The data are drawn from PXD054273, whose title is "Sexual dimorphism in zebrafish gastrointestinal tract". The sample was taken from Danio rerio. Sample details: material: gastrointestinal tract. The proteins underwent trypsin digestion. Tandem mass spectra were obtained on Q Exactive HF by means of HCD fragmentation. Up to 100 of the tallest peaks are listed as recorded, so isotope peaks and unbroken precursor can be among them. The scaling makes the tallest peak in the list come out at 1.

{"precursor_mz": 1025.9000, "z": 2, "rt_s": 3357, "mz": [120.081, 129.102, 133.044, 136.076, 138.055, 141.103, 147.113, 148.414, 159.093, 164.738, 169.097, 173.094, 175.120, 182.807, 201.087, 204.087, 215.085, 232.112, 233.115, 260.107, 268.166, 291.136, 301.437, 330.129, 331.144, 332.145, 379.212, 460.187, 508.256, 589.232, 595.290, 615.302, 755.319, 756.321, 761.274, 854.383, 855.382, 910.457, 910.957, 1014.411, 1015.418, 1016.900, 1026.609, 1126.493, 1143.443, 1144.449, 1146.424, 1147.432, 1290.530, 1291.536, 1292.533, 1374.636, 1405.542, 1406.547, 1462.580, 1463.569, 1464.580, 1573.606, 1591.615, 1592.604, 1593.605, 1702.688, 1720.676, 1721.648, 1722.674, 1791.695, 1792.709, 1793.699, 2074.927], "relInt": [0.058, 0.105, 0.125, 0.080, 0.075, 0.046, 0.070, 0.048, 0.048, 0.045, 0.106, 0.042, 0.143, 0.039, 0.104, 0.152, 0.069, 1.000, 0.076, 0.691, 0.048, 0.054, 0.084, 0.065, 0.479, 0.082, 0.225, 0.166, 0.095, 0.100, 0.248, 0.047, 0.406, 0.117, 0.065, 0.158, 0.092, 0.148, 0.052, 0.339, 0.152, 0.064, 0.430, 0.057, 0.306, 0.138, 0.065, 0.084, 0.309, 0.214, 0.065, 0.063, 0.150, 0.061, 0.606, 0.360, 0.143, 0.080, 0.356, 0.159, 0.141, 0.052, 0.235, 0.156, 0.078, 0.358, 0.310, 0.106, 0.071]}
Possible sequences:
  C(+57.02)VAEEGDFEC(+57.02)VC(+57.02)SEGFR - very strong, 99%
PTMs: carbamidomethylation on C1, carbamidomethylation on C10 and carbamidomethylation on C12
Formula: C83H123N23O32S3
Theoretical neutral mass: 2049.7867 Da
Precursor mass error: -0.6 ppm
Share of listed intensity explained: 75%
From protein: Hyaluronan-binding protein 2-like isoform X1 (LOC141377165, A0AC58H4H8)
Location: 186-202
Organism: Danio rerio
Observed mass: 2049.785 Da
Order not fixed by the main ion series: C1-V2, G15-F16
Fragment annotation: 232.112 = a2, 260.107 = b2, 1462.580 = y12, 331.144 = b3, 755.319 = y6, 1791.695 = y15, 1591.615 = y13, 1014.411 = y8, 1792.709 = y15 13C, 1290.530 = y10, 1143.443 = y9, 595.290 = y5, 1720.676 = y14, 379.212 = y3, 1291.536 = y10 13C, 460.187 = b4, 1592.604 = y13 13C, 854.383 = y7, 1015.418 = y8 13C, 1405.542 = y11, 175.120 = y1, 1593.605 = y13 13C2, 1144.449 = y9 13C, 133.044 = a1, 756.321 = y6 13C, 1793.699 = y15 13C2, 201.087 = int. AE, 589.232 = b5, 508.256 = y4, 855.382 = y7 13C, 332.145 = b3 13C, 1573.606 = y13-H2O, 233.115 = a2 13C, 761.274 = b7, 330.129 = int. AEE, 1292.533 = y10 13C2, 1016.900 = precursor-H2O++, 1406.547 = y11 13C, 120.081 = imm F, 173.094 = int. AE-CO